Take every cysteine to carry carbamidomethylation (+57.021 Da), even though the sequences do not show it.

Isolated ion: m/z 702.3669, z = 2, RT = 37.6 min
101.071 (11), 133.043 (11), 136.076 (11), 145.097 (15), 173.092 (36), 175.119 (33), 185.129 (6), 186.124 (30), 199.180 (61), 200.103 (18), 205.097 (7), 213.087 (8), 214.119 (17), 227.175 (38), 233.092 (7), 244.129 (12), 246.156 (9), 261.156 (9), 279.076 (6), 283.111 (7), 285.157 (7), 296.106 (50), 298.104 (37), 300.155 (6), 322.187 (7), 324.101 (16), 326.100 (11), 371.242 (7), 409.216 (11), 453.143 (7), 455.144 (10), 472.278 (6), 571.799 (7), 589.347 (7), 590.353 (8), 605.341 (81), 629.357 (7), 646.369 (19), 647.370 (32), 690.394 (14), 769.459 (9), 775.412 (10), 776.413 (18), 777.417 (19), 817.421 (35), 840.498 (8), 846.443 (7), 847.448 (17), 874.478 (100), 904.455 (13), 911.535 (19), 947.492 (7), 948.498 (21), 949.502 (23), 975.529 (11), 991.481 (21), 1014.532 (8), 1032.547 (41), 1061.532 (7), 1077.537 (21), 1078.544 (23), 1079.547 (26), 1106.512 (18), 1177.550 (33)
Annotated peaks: 175.12 (y1 +R) | 246.16 (y2 +A) | 690.39 (y6) | 874.48 (y8 +PS) | 975.53 (y9 +T) | 1032.55 (y10 +G) | 173.09 (b2 +TA) | 244.13 (b3 +A) | 1014.53 (y10-H2O) | 571.80 (y11-H2O 2+) | 145.10 (a2) | 101.07 (imm Q)
Candidates, best first: {"TAAQGTPSPLFSAR": 0.99}
Formula: C61H98N18O20; Precursor error: -0.9 ppm; Matched intensity: 24%; Backbone bonds with an ion: 8 of 13; Protein: Aminopyrimidine aminohydrolase (FRAAL1555, Q0RQG4); Order taken from the database: T1-A2, P7-S8, P9-S12
Probable second peptide in the scan: LLADSSPDPVYAR/2 at m/z 702.36, with 227.18 (b2) | 409.22 (y3) | 605.34 (y5) | 817.42 (y7) | 904.46 (y8) | 991.48 (y9) | 1106.51 (y10) | 1177.55 (y11)

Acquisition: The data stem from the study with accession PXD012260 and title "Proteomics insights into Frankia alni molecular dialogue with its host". Sample origin: Frankia alni ACN14a. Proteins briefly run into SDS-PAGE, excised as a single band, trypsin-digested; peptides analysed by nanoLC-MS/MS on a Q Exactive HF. The enzyme used for digestion was trypsin.